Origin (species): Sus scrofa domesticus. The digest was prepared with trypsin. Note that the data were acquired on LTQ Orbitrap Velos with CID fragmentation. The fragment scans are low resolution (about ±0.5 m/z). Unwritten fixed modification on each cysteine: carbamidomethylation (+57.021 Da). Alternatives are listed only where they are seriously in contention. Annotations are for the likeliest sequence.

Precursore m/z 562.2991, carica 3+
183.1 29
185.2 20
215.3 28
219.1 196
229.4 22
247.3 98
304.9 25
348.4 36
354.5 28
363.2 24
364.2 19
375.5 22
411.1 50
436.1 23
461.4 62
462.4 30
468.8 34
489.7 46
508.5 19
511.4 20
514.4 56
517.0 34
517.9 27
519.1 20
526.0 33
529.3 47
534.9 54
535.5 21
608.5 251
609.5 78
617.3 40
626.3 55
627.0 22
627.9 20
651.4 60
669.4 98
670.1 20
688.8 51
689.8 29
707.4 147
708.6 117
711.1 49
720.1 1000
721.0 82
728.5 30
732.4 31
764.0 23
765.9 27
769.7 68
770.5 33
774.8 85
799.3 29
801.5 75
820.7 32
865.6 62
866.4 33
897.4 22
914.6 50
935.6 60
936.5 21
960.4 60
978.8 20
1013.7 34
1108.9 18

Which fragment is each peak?
- 461.4: y4
- 608.5: y5 +F
- 707.4: y6 +V
- 820.7: y7 +I
- 935.6: y8 +D
- 669.4: y12++
- 720.1: y13++ +T
- 769.7: y14++ +V
- 247.3: b2 +M(ox)V
- 348.4: b3 +T
- 651.4: b6 +STD
- 865.6: b8 +VD
- 732.4: b7-H2O
- 219.1: a2
- 609.5: y5 isotope
- 866.4: b8 isotope
- 936.5: y8 isotope

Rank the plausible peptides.
M(ox)VTSTDVDIVFSKVK, 99%

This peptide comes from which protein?
Tubulin polymerization promoting protein family member 2 (TPPP2, A0A8D0QLY7), residues 44 to 58.

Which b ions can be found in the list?
b2, b3, b6 and b8.